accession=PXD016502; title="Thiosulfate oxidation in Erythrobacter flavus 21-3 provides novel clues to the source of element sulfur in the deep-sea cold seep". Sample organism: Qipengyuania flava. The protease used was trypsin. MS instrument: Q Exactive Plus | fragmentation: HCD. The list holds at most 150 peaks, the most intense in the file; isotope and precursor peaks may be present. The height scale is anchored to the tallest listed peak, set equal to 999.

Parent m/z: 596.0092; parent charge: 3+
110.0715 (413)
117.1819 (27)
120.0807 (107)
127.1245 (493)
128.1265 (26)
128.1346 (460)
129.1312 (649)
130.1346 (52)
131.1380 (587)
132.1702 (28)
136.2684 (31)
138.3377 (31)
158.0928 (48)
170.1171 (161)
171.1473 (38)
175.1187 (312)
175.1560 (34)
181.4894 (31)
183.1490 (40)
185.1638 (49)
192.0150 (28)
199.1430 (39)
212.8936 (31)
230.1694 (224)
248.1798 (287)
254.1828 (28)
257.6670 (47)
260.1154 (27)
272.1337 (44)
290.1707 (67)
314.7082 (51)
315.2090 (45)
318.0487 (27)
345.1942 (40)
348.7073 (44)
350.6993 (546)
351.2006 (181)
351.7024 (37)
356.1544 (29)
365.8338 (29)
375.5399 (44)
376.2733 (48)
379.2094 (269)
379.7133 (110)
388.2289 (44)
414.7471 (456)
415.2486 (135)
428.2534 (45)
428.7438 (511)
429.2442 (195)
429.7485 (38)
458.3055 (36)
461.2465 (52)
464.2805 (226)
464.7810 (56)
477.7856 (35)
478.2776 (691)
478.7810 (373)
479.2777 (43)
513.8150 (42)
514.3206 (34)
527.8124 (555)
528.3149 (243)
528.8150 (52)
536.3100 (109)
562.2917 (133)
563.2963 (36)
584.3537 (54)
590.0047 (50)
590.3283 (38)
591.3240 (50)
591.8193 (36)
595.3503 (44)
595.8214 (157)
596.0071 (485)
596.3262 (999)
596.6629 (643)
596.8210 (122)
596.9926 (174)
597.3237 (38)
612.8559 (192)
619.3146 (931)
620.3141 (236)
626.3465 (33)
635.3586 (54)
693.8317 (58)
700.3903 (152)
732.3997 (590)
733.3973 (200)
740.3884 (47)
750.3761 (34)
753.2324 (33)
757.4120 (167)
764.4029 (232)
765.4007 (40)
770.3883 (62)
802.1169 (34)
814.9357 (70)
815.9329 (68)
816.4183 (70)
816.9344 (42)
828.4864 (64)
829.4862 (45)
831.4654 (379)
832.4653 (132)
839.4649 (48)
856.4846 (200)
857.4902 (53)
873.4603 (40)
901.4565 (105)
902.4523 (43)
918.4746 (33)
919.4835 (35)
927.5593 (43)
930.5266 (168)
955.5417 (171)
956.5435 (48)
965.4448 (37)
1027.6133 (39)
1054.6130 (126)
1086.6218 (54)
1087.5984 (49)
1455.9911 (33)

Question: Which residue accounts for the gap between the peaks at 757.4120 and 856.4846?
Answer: Gap: 99.0726 | Match: valine (V) | Residue mass: 99.0684

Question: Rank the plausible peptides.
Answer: [TMT6plex]-RQADGVVVIGTATNR
Match probability: 99%

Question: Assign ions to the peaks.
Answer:
y1	175.1187
y4	461.2465
y5	562.2917
y6	619.3146
y7	732.3997
y8	831.4654
y9	930.5266
y11	1086.6218
b2++	257.6670
b4	700.3903
b4++	350.6993
b5	757.4120
b5++	379.2094
b6	856.4846
b6++	428.7438
b7	955.5417
b7++	478.2776
b8	1054.6130
b8++	527.8124
b9++	584.3537
y1-NH3	158.0928
y2-NH3	272.1337
b5-NH3	740.3884
a6	828.4864
a7	927.5593
precursor-H2O+++	590.0047
precursor-NH3+++	590.3283
precursor+++	596.0071
int. VV-CO	171.1473
int. VV	199.1430
whole tag	230.1694
tag reporter	127.1245
tag reporter	128.1265
tag reporter	128.1346
tag reporter	129.1312
tag reporter	130.1346
tag reporter	131.1380
b4++ iso1	351.2006
b4++ iso2	351.7024
b5++ iso1	379.7133
b6++ iso1	429.2442
b6++ iso2	429.7485
b7++ iso1	478.7810
b8++ iso1	528.3149
b8++ iso2	528.8150
y5 iso1	563.2963
y6 iso1	620.3141
y7 iso1	733.3973
a6 iso1	829.4862
y8 iso1	832.4653
b6 iso1	857.4902
b7 iso1	956.5435

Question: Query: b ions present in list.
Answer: b2, b4, b5, b6, b7, b8 and b9.